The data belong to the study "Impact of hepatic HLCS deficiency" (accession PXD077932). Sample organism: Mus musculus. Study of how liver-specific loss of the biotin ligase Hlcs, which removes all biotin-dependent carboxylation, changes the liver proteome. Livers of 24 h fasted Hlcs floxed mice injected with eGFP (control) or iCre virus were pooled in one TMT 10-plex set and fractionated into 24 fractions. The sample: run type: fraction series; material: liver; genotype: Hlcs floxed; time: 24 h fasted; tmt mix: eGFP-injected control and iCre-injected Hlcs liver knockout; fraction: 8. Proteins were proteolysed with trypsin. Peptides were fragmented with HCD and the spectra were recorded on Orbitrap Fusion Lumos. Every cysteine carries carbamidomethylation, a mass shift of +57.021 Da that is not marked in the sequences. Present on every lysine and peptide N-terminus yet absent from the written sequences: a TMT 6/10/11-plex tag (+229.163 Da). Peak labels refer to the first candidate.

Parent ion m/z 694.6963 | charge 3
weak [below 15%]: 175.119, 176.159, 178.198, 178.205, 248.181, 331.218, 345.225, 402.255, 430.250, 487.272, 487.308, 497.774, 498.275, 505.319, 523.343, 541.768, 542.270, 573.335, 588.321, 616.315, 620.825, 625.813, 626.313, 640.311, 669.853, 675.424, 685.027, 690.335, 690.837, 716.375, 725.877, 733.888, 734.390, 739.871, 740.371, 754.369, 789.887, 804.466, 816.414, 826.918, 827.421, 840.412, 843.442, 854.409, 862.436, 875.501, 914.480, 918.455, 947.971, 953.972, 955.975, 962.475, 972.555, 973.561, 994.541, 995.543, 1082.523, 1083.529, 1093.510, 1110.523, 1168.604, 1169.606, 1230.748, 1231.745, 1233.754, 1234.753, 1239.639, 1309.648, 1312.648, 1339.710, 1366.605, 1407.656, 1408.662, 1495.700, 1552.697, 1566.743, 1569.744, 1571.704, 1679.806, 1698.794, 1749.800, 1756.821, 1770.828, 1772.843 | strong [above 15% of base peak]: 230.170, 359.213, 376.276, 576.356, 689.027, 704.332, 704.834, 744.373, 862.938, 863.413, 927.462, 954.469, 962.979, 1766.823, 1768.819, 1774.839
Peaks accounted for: none made
Peptide: no peptide assigned
Observed mass: 2081.067 Da